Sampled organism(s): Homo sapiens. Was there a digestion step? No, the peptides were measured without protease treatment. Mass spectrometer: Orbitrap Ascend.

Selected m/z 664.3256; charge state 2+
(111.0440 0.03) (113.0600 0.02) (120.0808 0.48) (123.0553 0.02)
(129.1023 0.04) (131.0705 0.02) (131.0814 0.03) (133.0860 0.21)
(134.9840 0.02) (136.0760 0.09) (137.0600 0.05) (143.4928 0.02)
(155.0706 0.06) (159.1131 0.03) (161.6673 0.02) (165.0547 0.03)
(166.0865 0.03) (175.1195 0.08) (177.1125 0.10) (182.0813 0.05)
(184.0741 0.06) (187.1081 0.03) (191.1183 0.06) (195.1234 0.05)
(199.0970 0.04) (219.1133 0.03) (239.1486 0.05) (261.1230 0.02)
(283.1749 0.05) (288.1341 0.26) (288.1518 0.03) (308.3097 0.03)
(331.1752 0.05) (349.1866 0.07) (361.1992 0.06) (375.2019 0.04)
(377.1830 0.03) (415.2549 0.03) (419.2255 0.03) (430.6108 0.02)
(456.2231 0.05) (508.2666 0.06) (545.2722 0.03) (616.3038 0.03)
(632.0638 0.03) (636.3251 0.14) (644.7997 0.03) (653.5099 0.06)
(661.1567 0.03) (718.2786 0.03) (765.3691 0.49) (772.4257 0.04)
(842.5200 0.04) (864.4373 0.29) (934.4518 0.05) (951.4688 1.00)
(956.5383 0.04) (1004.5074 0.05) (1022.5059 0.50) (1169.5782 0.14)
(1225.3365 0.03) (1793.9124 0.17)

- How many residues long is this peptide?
  11 residues.

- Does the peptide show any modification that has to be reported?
  No modification to report.

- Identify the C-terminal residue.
  Arginine [R].

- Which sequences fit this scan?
  GTFASVEQFWR
P(correct): 0.99

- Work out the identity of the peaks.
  [(175.12, "y1"), (361.20, "y2"), (508.27, "y3"), (636.33, "y4"), (765.37, "y5"), (864.44, "y6"), (951.47, "y7"), (1022.51, "y8"), (1169.58, "y9"), (377.18, "b4"), (934.45, "y7-NH3"), (288.13, "b3-H2O"), (545.27, "b6-H2O"), (131.08, "a2"), (349.19, "a4"), (159.11, "int. SV-CO"), (187.11, "int. SV"), (191.12, "int. FA-CO"), (219.11, "int. FA"), (120.08, "immonium F")]